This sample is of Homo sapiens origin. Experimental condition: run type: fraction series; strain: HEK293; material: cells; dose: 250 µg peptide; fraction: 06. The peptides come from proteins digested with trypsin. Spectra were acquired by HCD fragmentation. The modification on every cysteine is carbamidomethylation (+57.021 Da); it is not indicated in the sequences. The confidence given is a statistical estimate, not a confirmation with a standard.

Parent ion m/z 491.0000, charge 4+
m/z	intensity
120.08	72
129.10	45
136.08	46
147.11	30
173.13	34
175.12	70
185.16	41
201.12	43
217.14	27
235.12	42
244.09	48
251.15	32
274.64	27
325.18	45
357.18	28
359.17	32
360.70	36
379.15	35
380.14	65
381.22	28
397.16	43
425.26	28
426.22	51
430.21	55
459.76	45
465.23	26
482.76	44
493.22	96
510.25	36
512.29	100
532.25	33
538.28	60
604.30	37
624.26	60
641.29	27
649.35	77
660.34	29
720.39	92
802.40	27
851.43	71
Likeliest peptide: QMHLMIDQLMAHSHLR 90%
Mods: none
Elemental formula: C83H137N27O22S3
Calculated monoisotopic mass: 1959.9594 Da
Mass error: +5.9 ppm
Share of listed intensity explained: 63%
From protein: Nonsense-mediated mRNA decay factor SMG9 (SMG9, Q9H0W8)
Neutral mass: 1959.971 Da
Identified fragments: y_1 (175.12), y_3 (425.26), y_4 (512.29), y_5 (649.35), y_5²⁺ (325.18), y_6 (720.39), y_6²⁺ (360.70), y_7 (851.43), y_7²⁺ (426.22), y_8²⁺ (482.76), y_10²⁺ (604.30), b_3 (397.16), b_4 (510.25), b_5 (641.29), y_9-NH3²⁺ (538.28), b_3-H2O (379.15), b_3-NH3 (380.14), b_4-NH3 (493.22), b_5-NH3 (624.26), internal DQ (244.09), internal HL (251.15), internal IDQ (357.18)